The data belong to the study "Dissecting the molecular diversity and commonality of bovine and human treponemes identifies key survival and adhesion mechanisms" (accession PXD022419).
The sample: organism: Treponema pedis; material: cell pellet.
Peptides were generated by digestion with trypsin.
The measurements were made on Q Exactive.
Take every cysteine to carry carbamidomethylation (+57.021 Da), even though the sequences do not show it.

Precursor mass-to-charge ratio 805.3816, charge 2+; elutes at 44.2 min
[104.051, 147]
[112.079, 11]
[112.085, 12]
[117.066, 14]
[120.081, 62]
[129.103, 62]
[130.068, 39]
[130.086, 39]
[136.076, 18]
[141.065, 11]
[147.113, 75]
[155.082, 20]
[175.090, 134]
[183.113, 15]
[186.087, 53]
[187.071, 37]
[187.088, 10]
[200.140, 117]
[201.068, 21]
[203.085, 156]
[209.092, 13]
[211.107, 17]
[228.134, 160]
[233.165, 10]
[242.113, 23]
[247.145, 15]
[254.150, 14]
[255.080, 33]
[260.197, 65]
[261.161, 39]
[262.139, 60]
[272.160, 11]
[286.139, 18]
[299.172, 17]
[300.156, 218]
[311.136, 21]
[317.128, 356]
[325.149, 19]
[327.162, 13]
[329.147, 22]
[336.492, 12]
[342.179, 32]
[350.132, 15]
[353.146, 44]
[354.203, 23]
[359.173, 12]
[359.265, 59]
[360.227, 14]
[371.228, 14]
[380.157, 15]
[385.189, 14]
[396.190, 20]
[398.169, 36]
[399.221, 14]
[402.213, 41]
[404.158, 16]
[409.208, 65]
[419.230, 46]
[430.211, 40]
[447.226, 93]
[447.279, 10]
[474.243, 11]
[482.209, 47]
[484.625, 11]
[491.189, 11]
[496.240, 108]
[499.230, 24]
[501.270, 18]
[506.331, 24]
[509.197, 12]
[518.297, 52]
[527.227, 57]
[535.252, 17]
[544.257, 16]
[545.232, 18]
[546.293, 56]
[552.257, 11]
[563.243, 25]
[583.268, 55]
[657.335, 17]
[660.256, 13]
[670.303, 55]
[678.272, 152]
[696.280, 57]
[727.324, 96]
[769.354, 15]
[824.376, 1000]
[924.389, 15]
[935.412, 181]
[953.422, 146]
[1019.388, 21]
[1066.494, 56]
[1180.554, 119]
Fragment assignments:
  147.11 y1
  262.14 y2
  409.21 y3
  496.24 y4
  583.27 y5
  670.30 y6
  727.32 y7
  824.38 y8
  953.42 y9
  1066.49 y10
  1180.55 y11
  203.09 b2
  317.13 b3
  430.21 b4
  544.26 b5
  657.34 b6
  129.10 y1-H2O
  130.09 y1-NH3
  935.41 y9-H2O
  527.23 b5-NH3
  769.35 b7-NH3
  175.09 a2
  155.08 internal PG
  186.09 internal AN
  200.14 internal NL-CO
  228.13 internal NL
  242.11 internal PGS
  299.17 internal ANL
  329.15 internal PGSS
  342.18 internal NLN
  350.13 internal SFD
  563.24 internal PGSSSF
  104.05 imm M
  120.08 imm F
  187.09 internal AN 13C
Candidates:
1. MANLNLEPGSSSFDK, probability 99%
Elemental formula: C68H108N18O25S
Theoretical neutral mass: 1608.7454 Da
Bonds covered: 13 of 14
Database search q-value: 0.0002
Protein: TldD/PmbA (TPE_1904, S6A0U9)